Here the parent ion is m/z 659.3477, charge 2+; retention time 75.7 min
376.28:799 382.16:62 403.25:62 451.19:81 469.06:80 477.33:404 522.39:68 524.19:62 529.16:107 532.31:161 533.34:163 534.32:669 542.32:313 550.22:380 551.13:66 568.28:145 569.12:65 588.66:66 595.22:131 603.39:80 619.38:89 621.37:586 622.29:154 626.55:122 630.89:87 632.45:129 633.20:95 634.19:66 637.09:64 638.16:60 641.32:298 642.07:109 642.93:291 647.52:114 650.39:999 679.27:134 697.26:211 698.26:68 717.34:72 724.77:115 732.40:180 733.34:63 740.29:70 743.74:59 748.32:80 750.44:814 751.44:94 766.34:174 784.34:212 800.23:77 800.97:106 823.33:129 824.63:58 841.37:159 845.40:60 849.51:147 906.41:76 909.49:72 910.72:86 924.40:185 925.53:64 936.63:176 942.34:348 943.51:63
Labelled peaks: y1 at 376.28 | y2 at 477.33 | y3 at 534.32 | y4 at 621.37 | y5 at 750.44 | y6 at 849.51 | y7 at 936.63 | y8++ at 542.32 | b3 at 382.16 | b5 at 568.28 | b6 at 697.26 | b7 at 784.34 | b8 at 841.37 | b9 at 942.34 | y4-H2O at 603.39 | y5-H2O at 732.40 | b4-H2O at 451.19 | b5-H2O at 550.22 | b6-H2O at 679.27 | b7-H2O at 766.34 | b8-H2O at 823.33 | b9-H2O at 924.40 | b4 or y7++ at 469.06 | precursor-H2O++ at 650.39 | b5-H2O isotope at 551.13 | b5 isotope at 569.12 | y4 isotope at 622.29 | b6 isotope at 698.26 | y5 isotope at 751.44 | b9-H2O isotope at 925.53 | b9 isotope at 943.51
ID: SFFSVESGTK[+229.1629] (confident)
Formula: C57[13C]4H93N12[15N]O19 | Calculated mass: 1316.6815 Da | Mass error: -0.5 ppm | Explained intensity: 71% | Bond coverage: 8 of 9 | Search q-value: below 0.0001 | Precursor neutral mass: 1316.681 Da | Residues whose order the peaks leave open: S1-F2

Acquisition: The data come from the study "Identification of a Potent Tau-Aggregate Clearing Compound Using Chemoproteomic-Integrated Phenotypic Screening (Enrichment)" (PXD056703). Material from Homo sapiens was analysed. Chemoproteomic target identification for a tau-aggregate clearing compound: SH-SY5Y cells were treated with photoaffinity/alkyne probe compounds with or without excess competitor compound, and probe-labelled proteins were enriched and quantified by TMT multiplexing. The study aims to find the protein targets (e.g. ER thioredoxin-domain proteins) that mediate tau aggregate clearance. Conditions of this sample: strain: SH-SY5Y; material: cell lysate; extract: streptavidin enrichment of probe-labelled proteins. Proteins were cut into peptides with trypsin. Recorded with CID fragmentation (instrument: Orbitrap Fusion Lumos). Fragment tolerance: 0.5 m/z.